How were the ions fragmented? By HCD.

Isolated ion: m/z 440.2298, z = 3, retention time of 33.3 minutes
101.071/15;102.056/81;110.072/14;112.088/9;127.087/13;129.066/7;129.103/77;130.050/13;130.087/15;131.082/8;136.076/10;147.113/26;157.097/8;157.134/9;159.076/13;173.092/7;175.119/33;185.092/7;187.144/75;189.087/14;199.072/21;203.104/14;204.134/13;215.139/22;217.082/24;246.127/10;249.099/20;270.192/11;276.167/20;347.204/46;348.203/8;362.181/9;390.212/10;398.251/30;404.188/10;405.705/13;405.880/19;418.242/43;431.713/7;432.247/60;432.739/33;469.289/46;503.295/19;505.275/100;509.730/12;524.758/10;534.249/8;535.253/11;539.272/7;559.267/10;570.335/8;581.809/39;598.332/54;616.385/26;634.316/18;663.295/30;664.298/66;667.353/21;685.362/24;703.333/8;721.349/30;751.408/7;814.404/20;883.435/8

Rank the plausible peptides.
RLQAESESAATR - 99%

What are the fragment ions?
175.119 y1
276.167 y2
347.204 y3
418.242 y4
505.275 y5
634.316 y6
721.349 y7
270.192 b2
398.251 b3
469.289 b4
598.332 b5
685.362 b6
814.404 b7
703.333 y7-H2O
127.087 b2-NH3^2
667.353 b6-H2O
883.435 b8-H2O
570.335 a5
101.071 immonium Q
102.056 immonium E
112.088 immonium R-NH3

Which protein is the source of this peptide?
Signal-induced proliferation-associated protein 1 (SIPA1, Q96FS4), residues 1015 to 1026.

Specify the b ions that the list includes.
b2, b3, b4, b5, b6 and b7.

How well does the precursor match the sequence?
With a calculated m/z of 440.2285, the error comes to +2.9 ppm.